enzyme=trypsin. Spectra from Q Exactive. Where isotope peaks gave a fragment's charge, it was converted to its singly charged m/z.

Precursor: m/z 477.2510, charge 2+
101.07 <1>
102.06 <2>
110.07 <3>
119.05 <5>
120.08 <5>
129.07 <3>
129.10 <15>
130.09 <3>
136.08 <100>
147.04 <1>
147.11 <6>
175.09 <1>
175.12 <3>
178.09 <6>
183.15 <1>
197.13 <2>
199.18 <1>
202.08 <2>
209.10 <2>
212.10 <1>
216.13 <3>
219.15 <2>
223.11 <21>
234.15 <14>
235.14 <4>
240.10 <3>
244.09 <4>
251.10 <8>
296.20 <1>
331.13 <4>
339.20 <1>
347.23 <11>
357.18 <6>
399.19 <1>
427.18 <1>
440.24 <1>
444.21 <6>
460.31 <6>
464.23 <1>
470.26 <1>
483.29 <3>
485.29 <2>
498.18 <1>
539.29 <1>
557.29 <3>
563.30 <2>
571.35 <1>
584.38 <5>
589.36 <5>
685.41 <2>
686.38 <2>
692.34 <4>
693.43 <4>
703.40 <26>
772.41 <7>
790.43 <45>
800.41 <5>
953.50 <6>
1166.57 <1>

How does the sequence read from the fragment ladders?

Given a precursor m/z of 477.2510 and a charge of 2+, the neutral mass equals 952.487 Da.

Stepping through the y ions from the C-terminus, beginning from water plus a proton (19.018):
y1 147.11: +128.09 = K
y2 234.15: +87.04 = S
y3 347.23: +113.08 = L/I
y4 460.31: +113.08 = L/I
y5 589.36: +129.05 = E
y6 703.40: +114.04 = N
y7 790.43: +87.03 = S
Subtracting the last y ion from MH+: 163.06 = Y

Peptide: YSNELLSK | calculated mass: 952.487 Da. The steps do not tell L from I, so the letters chosen there are not shown by the ladders.

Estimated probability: 99%
Identified fragments: 102.06 is E immonium, 129.10 is y1-H2O, 130.09 is y1-NH3, 136.08 is Y immonium, 147.11 is y1, 202.08 is int(SN), 216.13 is y2-H2O, 223.11 is a2, 234.15 is y2, 244.09 is int(NE), 251.10 is b2, 331.13 is int(SNE), 347.23 is y3, 357.18 is int(NEL), 444.21 is int(SNEL), 460.31 is y4, 470.26 is int(NELL), 571.35 is y5-H2O, 589.36 is y5, 686.38 is y6-NH3, 703.40 is y6, 772.41 is y7-H2O, 790.43 is y7, 953.50 is precursor